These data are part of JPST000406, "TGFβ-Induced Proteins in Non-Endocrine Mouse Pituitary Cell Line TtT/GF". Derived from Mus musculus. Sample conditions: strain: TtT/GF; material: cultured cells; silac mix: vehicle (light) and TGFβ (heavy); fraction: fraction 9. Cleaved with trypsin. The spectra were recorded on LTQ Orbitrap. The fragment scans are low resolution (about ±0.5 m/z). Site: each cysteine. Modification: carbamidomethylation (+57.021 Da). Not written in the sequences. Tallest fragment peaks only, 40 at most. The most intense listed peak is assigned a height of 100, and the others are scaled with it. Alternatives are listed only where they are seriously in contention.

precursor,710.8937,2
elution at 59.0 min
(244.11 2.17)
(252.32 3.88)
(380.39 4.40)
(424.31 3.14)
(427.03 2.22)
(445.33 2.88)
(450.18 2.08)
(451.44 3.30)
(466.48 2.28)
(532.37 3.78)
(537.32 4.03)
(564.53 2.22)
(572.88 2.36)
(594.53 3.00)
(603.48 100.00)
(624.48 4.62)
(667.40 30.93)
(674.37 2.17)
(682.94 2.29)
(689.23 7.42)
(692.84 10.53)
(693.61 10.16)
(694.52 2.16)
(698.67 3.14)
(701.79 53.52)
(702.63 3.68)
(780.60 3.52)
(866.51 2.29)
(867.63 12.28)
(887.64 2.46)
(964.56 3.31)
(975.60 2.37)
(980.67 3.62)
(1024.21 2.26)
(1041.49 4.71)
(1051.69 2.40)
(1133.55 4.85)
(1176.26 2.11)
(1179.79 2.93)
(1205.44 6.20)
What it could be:
1) QLQALSSELAQAR(+6.02) (0.99)
Modifications: a heavy SILAC label on R13
Theoretical neutral mass: 1419.7777 Da
Mass error: -3.4 ppm
Explained intensity: 32%
From protein: Radixin (Rdx, P26043)
Organism: Mus musculus
Precursor neutral mass: 1419.773 Da
Residues whose order the peaks leave open: Q1-L2, S7-E8, A12-R13
Explained peaks: 701.79: parent-H2O^2, 867.63: y8, 624.48: b6-NH3, 380.39: y3, 537.32: b5-NH3, 252.32: y2, 980.67: y9, 780.60: y7, 451.44: y4, 424.31: b4-NH3, 1179.79: y11, 1051.69: y10, 564.53: y5